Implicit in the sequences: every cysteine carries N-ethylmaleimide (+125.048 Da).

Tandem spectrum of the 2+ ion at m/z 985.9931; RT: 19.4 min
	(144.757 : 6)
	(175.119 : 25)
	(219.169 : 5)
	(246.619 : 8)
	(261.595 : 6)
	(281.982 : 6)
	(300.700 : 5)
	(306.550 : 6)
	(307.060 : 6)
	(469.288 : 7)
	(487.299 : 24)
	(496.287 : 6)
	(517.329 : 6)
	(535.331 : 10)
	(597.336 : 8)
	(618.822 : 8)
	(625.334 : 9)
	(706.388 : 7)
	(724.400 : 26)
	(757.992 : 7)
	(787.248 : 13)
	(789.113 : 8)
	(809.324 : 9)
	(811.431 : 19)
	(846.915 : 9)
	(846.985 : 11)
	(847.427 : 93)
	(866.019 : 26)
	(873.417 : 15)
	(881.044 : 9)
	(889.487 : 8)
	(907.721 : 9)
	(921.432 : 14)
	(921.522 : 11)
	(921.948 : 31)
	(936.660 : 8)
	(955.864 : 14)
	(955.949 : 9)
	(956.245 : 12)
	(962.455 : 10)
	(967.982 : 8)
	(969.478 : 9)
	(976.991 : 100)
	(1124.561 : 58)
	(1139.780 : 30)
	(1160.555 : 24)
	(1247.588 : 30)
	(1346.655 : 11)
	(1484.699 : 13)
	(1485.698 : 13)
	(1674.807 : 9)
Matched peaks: y1 175.119; y4 487.299; y8 847.427; y9 962.455; y11 1160.555; y12 1247.588; y13 1346.655; y16 1674.807; y17++ 873.417; y18++ 921.948; b5 496.287; b6 625.334; b7 724.400; b8 811.431; b11 1124.561; b15 1484.699; y4-H2O 469.288; b7-H2O 706.388; a6 597.336; p-H2O++ 976.991; b15 isotope 1485.698
Potential peptides:
* KPAAQEVSPTN[+0.9840]GSSEPSKR: high
Mods: deamidation on N11
Calculated monoisotopic mass: 1969.9705 Da
Order taken from the database: A4-Q5, P9-T10, G12-E15, P16-K18

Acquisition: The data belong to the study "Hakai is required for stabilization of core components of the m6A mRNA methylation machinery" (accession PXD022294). Sample organism: Drosophila melanogaster. The proteins were cleaved with trypsin. Spectra were recorded on Q Exactive Plus using HCD fragmentation.